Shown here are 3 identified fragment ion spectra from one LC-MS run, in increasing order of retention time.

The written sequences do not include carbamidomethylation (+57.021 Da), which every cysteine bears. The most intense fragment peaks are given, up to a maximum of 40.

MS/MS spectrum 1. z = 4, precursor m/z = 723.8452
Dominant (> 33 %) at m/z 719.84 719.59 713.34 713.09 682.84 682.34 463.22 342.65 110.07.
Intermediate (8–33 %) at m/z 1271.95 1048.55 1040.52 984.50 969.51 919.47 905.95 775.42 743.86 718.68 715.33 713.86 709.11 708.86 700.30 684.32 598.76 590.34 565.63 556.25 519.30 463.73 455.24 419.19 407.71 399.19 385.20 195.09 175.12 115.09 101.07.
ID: HGSHHQLQSADSSRHSGIGHGQASSAVR with an M+1 precursor
Match probability: 85%
Close rivals: anything else (confidence 15%)
Fragment matches: 175.12 -> y1+; 682.34 -> y14++; 195.09 -> b2+; 342.65 -> b6++; 399.19 -> b7++; 463.22 -> b8++; 101.07 -> immonium Q; 110.07 -> immonium H; 682.84 -> y14++ M+1

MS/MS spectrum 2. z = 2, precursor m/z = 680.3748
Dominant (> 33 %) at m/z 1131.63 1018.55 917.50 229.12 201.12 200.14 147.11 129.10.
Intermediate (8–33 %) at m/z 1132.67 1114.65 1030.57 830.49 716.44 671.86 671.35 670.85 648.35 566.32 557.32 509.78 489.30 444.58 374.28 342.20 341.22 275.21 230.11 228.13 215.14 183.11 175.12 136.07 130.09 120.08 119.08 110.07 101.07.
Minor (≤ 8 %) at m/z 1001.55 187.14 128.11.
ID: N(deam)ILTSNNIDVKK
Match probability: 90%
Close rivals: NILTSNNIDVKK with an M+1 precursor (confidence 5%)
A deamidated peptide is hard to tell from a heavier isotope of the unmodified one.
Fragment matches for the first candidate: 147.11 -> y1+; 275.21 -> y2+; 374.28 -> y3+; 489.30 -> y4+; 917.50 -> y8+; 1018.55 -> y9+; 509.78 -> y9++; 1131.63 -> y10+; 566.32 -> y10++; 229.12 -> b2+; 342.20 -> b3+; 129.10 -> y1-H2O+; 130.09 -> y1-NH3+; 557.32 -> y10-H2O++; 201.12 -> a2+; 671.86 -> precursor-NH3++; 187.14 -> internal LT-CO; 200.14 -> internal NI-CO; 215.14 -> internal LT; 228.13 -> internal NI

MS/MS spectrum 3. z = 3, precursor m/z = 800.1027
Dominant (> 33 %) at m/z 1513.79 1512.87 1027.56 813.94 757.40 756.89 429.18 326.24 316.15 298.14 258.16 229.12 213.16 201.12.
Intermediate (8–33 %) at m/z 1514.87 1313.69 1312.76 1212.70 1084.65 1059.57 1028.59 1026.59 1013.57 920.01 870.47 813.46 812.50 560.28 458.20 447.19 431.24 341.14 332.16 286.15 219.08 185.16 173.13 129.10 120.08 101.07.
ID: DLSMIVLLPN(deam)EIDGLQKLEEK
Match probability: 90%
Fragment matches: 1059.57 -> y9+; 1513.79 -> y13+; 757.40 -> y13++; 813.94 -> y14++; 870.47 -> y15++; 920.01 -> y16++; 229.12 -> b2+; 316.15 -> b3+; 447.19 -> b4+; 560.28 -> b5+; 129.10 -> y1-H2O+; 298.14 -> b3-H2O+; 429.18 -> b4-H2O+; 201.12 -> a2+; 185.16 -> internal IV-CO; 213.16 -> internal IV; 219.08 -> internal SM; 326.24 -> internal IVL; 332.16 -> internal LSM; 431.24 -> internal SMIV; 101.07 -> immonium Q

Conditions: Taxon: Homo sapiens. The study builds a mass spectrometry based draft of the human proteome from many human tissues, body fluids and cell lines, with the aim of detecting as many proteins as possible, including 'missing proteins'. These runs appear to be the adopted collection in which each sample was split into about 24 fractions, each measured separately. Proteins were cut into peptides with trypsin. The method of fragmentation was HCD.